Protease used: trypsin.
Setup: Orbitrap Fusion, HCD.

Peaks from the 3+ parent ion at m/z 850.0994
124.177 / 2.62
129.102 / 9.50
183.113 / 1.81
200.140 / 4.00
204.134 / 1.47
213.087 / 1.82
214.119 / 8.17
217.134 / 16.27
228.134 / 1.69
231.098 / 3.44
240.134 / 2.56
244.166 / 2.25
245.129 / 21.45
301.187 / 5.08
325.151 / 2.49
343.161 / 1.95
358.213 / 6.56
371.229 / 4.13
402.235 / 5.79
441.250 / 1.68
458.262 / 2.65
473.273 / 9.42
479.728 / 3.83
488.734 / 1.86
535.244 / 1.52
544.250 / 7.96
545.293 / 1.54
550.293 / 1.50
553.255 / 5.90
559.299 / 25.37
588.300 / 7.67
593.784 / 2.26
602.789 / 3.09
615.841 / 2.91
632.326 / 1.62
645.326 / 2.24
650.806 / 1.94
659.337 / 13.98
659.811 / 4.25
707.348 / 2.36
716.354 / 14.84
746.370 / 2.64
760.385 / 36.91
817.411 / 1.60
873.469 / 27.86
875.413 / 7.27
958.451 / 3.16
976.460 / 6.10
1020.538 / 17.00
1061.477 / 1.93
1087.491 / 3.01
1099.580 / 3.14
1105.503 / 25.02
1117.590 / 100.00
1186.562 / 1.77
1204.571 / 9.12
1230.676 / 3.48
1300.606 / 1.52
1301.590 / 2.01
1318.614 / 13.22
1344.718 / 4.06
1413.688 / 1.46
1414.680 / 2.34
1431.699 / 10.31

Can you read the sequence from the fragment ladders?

With a charge of 3+, the precursor at m/z 850.0994 amounts to 2547.276 Da as a neutral molecule.

The y-ion series, read from the C-terminus, with a start of 19.018 (water plus a proton):
y2 244.166: +225.148 = a mass that would fit K + P
y3 301.187: +57.021 = G
y4 402.235: +101.048 = T
y5 473.273: +71.038 = A
y6 588.300: +115.027 = D
y7 659.337: +71.037 = A
y8 760.385: +101.048 = T
y9 873.469: +113.084 = L/I
y10 1020.538: +147.069 = F
y11 1117.590: +97.052 = P
y12 1230.676: +113.086 = L/I
y13 1344.718: +114.042 = N
How far from the last y ion to MH+? 1203.57 = a gap of unknown composition

Take a proton (1.007) as the start and read the b series from the N-terminus:
b 371.229: +370.222 = a gap of unknown composition
b 458.262: +87.033 = S
b 545.293: +87.031 = S
b 632.326: +87.033 = S
b 746.370: +114.044 = N
b 875.413: +129.043 = E
b 976.460: +101.047 = T
b 1105.503: +129.043 = E
b 1204.571: +99.068 = V
b 1318.614: +114.043 = N
b 1431.699: +113.085 = L/I

The steps fix <gap 370.222>SSSNETEVNLPFLTADATG<gap 225.148>, where a mass stands for residues that they leave open. L stands for leucine or isoleucine, which have the same mass.

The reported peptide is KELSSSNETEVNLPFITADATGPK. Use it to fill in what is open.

KEL weighs 370.222, for the gap of 370.222.
PK weighs 225.148, for the gap of 225.148.
Whole peptide: calculated 2547.270 Da, measured 2547.276.

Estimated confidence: 0.99
Ions assigned: {"y1-H2O+": 129.10, "int. ET-H2O": 213.09, "int. VN": 214.12, "int. PF-CO": 217.13, "y5-H2O++": 228.13, "int. ET": 231.10, "b2-H2O+": 240.13, "y2+": 244.17, "int. PF": 245.13, "y3+": 301.19, "int. EVN-H2O": 325.15, "int. EVN": 343.16, "int. LPF": 358.21, "b3+": 371.23, "y4+": 402.24, "b4+": 458.26, "y5+": 473.27, "b9-H2O++": 479.73, "b9++": 488.73, "b10-H2O++": 544.25, "b5+": 545.29, "y11-H2O++": 550.29, "b10++": 553.26, "y11++": 559.30, "y6+": 588.30, "b11-H2O++": 593.78, "b11++": 602.79, "y12++": 615.84, "b6+": 632.33, "int. PFITAD": 645.33, "b12-H2O++": 650.81, "y7+": 659.34, "b12++": 659.81, "b13-H2O++": 707.35, "b13++": 716.35, "b7+": 746.37, "y8+": 760.39, "y9+": 873.47, "b8+": 875.41, "b9-H2O+": 958.45, "b9+": 976.46, "y10+": 1020.54, "b10-H2O+": 1087.49, "y11-H2O+": 1099.58, "b10+": 1105.50, "y11+": 1117.59, "b11-H2O+": 1186.56, "b11+": 1204.57, "y12+": 1230.68, "b12-H2O+": 1300.61, "b12-NH3+": 1301.59, "b12+": 1318.61, "y13+": 1344.72, "b13-H2O+": 1413.69, "b13-NH3+": 1414.68, "b13+": 1431.70}